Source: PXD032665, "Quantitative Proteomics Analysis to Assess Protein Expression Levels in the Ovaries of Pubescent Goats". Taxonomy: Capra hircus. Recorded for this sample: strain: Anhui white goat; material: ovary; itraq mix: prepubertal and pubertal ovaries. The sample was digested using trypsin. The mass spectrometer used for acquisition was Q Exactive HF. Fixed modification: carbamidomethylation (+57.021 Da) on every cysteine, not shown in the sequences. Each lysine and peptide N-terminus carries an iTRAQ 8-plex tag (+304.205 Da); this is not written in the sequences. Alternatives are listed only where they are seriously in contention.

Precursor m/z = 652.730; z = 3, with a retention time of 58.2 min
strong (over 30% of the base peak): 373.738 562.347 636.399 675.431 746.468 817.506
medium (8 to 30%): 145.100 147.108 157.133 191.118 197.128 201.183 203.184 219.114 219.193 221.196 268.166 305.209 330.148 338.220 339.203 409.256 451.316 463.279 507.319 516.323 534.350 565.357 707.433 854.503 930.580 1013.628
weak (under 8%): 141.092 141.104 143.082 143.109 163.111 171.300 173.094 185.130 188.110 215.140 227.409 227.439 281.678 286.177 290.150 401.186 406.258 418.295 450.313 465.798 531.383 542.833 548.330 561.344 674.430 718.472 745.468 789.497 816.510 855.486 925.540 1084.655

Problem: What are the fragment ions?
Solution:
451.316 y1+
565.357 y2+
636.399 y3+
707.433 y4+
854.503 y5+
925.540 y6+
406.258 b1+
463.279 b2+
562.347 b3+
675.431 b4+
746.468 b5+
817.506 b6+
930.580 b7+
548.330 y2-NH3+
1013.628 b8-H2O+
1084.655 b9-H2O+
534.350 a3+
718.472 a5+
143.082 int. AA
191.118 int. AF-CO
197.128 int. IT-H2O
215.140 int. IT
219.114 int. AF
268.166 int. AIT-H2O
286.177 int. AIT
290.150 int. AFA
305.209 cleaved tag

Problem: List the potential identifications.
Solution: TGVLAAITAFAANK [near certain]

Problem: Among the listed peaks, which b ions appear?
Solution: b1, b2, b3, b4, b5, b6 and b7.

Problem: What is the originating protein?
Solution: aldehyde oxidase (A0A8C2NJ88), residues 815 to 828; the same sequence is also encoded elsewhere (other genes: 1).

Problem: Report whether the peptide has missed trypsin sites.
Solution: No missed cleavages.

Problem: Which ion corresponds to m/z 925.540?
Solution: At m/z 925.540 the ion is y6+, which denotes the last 6 residues (AFAANK), charge 1+.